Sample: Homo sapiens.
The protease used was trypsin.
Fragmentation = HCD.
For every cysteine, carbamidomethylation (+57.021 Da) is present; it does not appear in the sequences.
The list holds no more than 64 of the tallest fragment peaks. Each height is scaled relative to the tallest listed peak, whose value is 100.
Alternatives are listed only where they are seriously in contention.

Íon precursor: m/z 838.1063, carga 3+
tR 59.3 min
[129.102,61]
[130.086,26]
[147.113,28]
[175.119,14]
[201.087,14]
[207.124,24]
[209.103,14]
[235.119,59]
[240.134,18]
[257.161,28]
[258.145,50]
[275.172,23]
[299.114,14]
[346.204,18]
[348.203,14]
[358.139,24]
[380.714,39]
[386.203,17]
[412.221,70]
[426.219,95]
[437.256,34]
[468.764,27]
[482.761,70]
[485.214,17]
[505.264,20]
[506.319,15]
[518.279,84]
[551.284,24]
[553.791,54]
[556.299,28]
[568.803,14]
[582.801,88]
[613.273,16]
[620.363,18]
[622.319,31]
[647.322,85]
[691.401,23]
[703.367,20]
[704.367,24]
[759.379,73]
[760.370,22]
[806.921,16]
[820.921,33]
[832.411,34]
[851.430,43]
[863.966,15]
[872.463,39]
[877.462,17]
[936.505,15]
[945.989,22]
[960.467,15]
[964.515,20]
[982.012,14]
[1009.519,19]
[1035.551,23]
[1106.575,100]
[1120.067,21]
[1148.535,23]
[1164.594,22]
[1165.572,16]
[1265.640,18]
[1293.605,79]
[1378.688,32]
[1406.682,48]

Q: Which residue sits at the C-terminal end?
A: Lysine, written K.

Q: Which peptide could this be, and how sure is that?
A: HRLVNACLAEELPHIHAFEQK
Chance of being right: 99%
Other possibilities: none

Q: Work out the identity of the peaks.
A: 1106.575 y9 | 426.219 b7++ | 582.801 b10++ | 647.322 b11++ | 518.279 b9++ | 759.379 y6 | 482.761 b8++ | 129.102 y1-H2O | 235.119 PH internal | 553.791 y9++ | 258.145 y2-NH3 | 851.430 b7 | 872.463 y7 | 820.921 b14++ | 622.319 y5 | 257.161 y2-H2O | 147.113 y1 | 556.299 PHIHA internal | 130.086 y1-NH3 | 207.124 PH-CO internal | 551.284 y4 | 691.401 b6 | 275.172 y2 | 1035.551 b9 | 945.989 b16++ | 1164.594 b10 | 505.264 y8++ | 703.367 PHIHAF internal | 964.515 b8 | 1009.519 y8 | 346.204 b6++ | 620.363 b5 | 877.462 b15++ | 485.214 HAFE internal | 386.203 y3-H2O | 506.319 b4 | 209.103 HA internal | 348.203 LPH internal | 201.087 AE internal